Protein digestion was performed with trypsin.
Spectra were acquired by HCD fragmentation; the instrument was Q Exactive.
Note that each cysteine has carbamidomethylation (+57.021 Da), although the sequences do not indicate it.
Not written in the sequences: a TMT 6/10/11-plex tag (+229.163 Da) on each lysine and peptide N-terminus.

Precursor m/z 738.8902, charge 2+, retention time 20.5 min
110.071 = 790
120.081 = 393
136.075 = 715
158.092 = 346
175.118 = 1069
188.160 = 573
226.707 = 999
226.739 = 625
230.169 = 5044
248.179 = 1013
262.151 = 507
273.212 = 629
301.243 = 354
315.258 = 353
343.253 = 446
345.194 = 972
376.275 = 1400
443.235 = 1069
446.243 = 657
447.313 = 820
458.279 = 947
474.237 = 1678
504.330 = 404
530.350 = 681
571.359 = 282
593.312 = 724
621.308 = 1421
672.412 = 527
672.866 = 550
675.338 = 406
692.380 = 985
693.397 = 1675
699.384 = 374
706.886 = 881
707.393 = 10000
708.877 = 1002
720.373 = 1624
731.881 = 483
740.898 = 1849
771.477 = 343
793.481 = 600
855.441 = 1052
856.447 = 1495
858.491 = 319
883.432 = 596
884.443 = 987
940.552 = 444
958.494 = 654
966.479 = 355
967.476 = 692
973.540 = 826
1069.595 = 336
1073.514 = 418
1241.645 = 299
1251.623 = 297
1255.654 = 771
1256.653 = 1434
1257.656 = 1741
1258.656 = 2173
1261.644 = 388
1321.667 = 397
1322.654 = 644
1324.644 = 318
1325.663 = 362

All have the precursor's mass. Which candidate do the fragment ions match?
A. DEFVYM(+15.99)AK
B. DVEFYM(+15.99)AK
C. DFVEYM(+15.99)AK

(A)

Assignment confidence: 0.99
Fragment matches: 376.275 -> y_1 | 447.313 -> y_2 | 345.194 -> b_1 | 474.237 -> b_2 | 621.308 -> b_3 | 720.373 -> b_4 | 883.432 -> b_5 | 530.350 -> y_3-CH4SO | 966.479 -> b_6-CH4SO | 446.243 -> a_2 | 593.312 -> a_3 | 692.380 -> a_4 | 855.441 -> a_5 | 706.886 -> prec-CH4SO^2+ | 120.081 -> imm. F | 136.075 -> imm. Y | 230.169 -> cleaved tag